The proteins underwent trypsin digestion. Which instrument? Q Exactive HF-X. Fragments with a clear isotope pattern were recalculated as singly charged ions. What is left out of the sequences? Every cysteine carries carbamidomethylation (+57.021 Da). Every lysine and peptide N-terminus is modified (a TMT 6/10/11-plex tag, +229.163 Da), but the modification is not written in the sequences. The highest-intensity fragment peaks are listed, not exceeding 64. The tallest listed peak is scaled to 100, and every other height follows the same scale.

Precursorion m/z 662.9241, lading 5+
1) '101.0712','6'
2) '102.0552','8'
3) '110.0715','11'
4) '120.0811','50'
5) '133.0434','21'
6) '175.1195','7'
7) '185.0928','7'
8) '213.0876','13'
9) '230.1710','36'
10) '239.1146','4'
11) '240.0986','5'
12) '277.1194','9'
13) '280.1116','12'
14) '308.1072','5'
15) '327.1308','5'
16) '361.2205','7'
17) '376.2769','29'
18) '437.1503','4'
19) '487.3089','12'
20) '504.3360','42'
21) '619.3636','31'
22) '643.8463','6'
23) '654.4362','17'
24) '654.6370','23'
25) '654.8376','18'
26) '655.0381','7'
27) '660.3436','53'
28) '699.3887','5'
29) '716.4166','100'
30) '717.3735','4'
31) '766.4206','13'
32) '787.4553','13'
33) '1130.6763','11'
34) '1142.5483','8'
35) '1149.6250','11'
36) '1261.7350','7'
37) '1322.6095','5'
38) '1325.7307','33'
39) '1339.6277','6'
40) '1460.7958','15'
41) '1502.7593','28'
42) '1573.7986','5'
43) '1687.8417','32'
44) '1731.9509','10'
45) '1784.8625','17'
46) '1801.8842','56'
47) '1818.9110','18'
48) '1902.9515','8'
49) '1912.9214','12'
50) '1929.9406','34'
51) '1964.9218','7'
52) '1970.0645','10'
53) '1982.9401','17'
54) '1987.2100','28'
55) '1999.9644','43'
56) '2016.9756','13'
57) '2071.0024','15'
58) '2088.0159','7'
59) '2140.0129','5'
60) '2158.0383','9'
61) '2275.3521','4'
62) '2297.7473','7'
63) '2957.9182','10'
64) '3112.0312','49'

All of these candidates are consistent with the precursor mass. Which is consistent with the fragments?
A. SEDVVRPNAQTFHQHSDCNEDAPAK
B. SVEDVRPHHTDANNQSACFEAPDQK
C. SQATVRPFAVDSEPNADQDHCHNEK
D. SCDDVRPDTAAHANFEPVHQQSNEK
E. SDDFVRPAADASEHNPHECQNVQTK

B, i.e. SVEDVRPHHTDANNQSACFEAPDQK. Matched b and y ions per candidate: 3 for A, 15 for B, 3 for C, 2 for D and 1 for E.

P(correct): 0.99
Ion assignments:
imm. Q 101.0712
imm. E 102.0552
imm. H 110.0715
imm. F 120.0811
imm. C(cam) 133.0434
internal-PD-CO 185.0928
internal-PD 213.0876
whole tag 230.1710
internal-HT 239.1146
internal-FE 277.1194
internal-CF-CO 280.1116
internal-CF 308.1072
y1 376.2769
internal-CFE 437.1503
y2-NH3 487.3089
y2 504.3360
y3 619.3636
b9^2 643.8463
b4 660.3436
y4-NH3 699.3887
y4 716.4166
y5 787.4553
b8 1149.6250
b11 1502.7593
b12 1573.7986
b13 1687.8417
b14-NH3 1784.8625
b14 1801.8842
b15-NH3 1912.9214
b15 1929.9406
b16-NH3 1999.9644
b16 2016.9756
b17-NH3 2071.0024
b17 2088.0159